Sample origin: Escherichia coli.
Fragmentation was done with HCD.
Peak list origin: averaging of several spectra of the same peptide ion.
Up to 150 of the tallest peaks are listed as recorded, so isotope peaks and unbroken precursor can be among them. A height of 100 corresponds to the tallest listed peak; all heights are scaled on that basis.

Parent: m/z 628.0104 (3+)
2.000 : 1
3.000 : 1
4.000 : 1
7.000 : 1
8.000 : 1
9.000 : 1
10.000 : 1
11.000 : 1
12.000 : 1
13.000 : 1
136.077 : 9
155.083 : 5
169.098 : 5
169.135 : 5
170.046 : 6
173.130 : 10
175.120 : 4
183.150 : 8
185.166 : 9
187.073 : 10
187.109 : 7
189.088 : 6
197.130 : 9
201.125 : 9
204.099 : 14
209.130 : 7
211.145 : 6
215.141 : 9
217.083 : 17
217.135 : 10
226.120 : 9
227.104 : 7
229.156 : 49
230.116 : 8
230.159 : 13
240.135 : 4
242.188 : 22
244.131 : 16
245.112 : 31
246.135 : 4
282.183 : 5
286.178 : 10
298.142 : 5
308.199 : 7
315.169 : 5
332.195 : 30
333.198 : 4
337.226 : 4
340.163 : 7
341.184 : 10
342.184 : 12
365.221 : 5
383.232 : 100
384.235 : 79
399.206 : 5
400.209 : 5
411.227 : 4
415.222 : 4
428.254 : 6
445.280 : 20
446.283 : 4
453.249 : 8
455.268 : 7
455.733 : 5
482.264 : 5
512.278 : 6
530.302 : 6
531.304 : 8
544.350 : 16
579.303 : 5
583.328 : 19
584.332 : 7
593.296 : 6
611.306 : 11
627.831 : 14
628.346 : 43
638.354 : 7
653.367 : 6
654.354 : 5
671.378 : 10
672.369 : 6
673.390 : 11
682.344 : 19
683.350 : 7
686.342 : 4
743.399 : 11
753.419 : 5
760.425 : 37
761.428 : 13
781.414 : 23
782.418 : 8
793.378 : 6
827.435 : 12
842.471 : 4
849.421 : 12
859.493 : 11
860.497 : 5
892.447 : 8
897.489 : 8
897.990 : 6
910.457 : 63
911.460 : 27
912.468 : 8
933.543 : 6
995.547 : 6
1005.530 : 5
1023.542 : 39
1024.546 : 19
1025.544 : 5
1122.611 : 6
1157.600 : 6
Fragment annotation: 187.073 -> y2-17 | 197.130 -> a2 | 204.099 -> y2 | 315.169 -> y3-17 | 332.195 -> y3 | 333.198 -> y3 iso1 | 415.222 -> int. VSEV | 428.254 -> y4-17 | 445.280 -> y4 | 446.283 -> y4 iso1 | 455.733 -> b8^2 | 482.264 -> b4 | 512.278 -> b9^2 | 544.350 -> y5 | 593.296 -> b5-18 | 611.306 -> b5 | 654.354 -> a6 | 673.390 -> y6 | 682.344 -> b6 | 683.350 -> b6 iso1 | 743.399 -> y7-17 | 753.419 -> a7 | 760.425 -> y7 | 761.428 -> y7 iso1 | 781.414 -> b7 | 782.418 -> b7 iso1 | 842.471 -> y8-17 | 859.493 -> y8 | 860.497 -> y8 iso1 | 892.447 -> b8-18 | 910.457 -> b8 | 911.460 -> b8 iso1 | 912.468 -> b8 iso2 | 995.547 -> a9 | 1005.530 -> b9-18 | 1023.542 -> b9 | 1024.546 -> b9 iso1 | 1025.544 -> b9 iso2 | 1122.611 -> b10
Best candidate: Q[Gln->pyro-Glu]IEKEAVEIVSEVLKNA
Conf.: very strong
Lower-ranked matches: n/a
Mods: cyclisation to pyroglutamate on Q1 | Molecular formula: C83H140N20O29 | Theoretical neutral mass: 1881.0095 Da | Explained intensity: 40% | Bonds covered: 12 of 16 | Source protein: Phosphoglucomutase (pgm, P36938) | Organism: Escherichia coli